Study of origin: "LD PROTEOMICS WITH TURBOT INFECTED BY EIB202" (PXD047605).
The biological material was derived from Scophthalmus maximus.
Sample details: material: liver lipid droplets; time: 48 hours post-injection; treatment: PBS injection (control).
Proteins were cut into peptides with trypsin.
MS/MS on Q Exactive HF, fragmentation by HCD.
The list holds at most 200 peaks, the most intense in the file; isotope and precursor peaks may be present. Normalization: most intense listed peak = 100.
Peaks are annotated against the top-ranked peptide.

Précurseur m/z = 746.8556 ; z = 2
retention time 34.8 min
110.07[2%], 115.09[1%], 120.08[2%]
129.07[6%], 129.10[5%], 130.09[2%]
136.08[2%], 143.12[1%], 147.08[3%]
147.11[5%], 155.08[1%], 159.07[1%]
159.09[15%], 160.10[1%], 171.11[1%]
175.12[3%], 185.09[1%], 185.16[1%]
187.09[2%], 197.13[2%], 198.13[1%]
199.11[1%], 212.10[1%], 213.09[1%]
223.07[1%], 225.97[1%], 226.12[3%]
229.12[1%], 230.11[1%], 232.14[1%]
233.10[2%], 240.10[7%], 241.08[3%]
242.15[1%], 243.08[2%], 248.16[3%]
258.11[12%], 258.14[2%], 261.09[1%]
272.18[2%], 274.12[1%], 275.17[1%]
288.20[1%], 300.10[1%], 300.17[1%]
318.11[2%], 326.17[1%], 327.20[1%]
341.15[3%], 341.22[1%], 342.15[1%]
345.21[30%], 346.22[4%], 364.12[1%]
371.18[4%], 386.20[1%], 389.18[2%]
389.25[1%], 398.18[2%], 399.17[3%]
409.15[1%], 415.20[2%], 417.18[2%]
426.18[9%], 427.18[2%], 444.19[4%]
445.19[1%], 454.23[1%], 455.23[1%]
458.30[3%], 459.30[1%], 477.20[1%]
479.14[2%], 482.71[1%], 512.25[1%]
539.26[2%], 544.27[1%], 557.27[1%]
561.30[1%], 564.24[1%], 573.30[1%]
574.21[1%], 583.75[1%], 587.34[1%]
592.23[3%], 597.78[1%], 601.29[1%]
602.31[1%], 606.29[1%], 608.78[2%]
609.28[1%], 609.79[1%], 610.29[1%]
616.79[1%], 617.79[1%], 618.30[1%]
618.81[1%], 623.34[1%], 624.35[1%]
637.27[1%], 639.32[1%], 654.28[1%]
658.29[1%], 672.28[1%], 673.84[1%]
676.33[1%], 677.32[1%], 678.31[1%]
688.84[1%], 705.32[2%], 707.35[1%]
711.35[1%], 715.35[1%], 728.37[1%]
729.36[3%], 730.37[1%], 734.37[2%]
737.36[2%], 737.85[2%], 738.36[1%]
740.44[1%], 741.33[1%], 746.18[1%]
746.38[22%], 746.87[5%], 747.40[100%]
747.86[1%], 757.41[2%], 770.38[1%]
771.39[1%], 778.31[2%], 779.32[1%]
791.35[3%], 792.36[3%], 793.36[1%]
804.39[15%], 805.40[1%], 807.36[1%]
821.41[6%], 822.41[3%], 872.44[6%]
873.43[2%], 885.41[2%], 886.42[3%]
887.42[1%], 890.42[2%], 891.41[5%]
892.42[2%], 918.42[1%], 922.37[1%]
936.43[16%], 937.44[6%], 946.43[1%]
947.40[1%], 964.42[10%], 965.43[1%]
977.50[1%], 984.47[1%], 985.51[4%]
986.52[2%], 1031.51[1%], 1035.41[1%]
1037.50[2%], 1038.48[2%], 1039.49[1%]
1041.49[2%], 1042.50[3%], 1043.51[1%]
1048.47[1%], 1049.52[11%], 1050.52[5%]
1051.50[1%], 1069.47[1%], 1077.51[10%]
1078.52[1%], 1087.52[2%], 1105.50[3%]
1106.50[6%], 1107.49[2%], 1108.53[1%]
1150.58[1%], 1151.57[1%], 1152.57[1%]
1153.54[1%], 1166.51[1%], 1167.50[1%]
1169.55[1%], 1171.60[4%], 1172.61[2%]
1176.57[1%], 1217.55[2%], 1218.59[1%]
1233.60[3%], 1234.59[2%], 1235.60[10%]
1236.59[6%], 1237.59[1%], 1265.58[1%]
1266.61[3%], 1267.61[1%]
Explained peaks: y1-H2O 129.10 | y1-NH3 130.09 | y1 147.11 | immonium W 159.09 | immonium W M+1 160.10 | internal PT-CO 171.11 | internal PT 199.11 | internal LD 229.12 | a2 230.11 | b2-H2O 240.10 | b2-NH3 241.08 | y2 248.16 | b2 258.11 | internal WL-CO 272.18 | internal WL 300.17 | y3-H2O 327.20 | y3 345.21 | y3 M+1 346.22 | internal SM(+15.99)E 364.12 | internal WLD 415.20 | b3-H2O 426.18 | b3-H2O M+1 427.18 | b3 444.19 | b3 M+1 445.19 | y4 458.30 | y4 M+1 459.30 | internal DSM(+15.99)E 479.14 | b4-H2O 539.26 | b4 557.27 | y5 587.34 | y10-NH3^2+ 609.79 | y10-NH3^2+ M+1 610.29 | y10^2+ 618.30 | b5-H2O 654.28 | y6 734.37 | parent-H2O^2+ 737.85 | parent-H2O^2+ M+1 738.36 | y7-CH4SO 757.41 | y7 821.41 | y7 M+1 822.41 | y8-CH4SO 872.44 | y8-H2O 918.42 | y8 936.43 | y8 M+1 937.44 | y9-CH4SO 985.51 | y9-CH4SO M+1 986.52 | y9-H2O 1031.51 | b8 1035.41 | y9 1049.52 | y9 M+1 1050.52 | y10-CH4SO 1171.60 | y10-CH4SO M+1 1172.61 | y10 1235.60 | y10 M+1 1236.59 | y10 M+2 1237.59
Candidate: EQWLDSM(+15.99)EIPTK [confident, 99%]
Monoisotopic mass: 1491.6915 Da
Backbone bonds with an ion: 10 of 11
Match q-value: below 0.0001
Measured neutral mass: 1491.697 Da
Residues the ladder does not order: E1-Q2
Probable second peptide in the scan: SGLQGYDM(+15.99)STFIR (2+), giving y1 175.12 | b3 258.14 | y2 288.20 | b4 386.20 | b6 606.29 | y6 770.38 | y7 885.41 | y8 1048.47 | y9 1105.50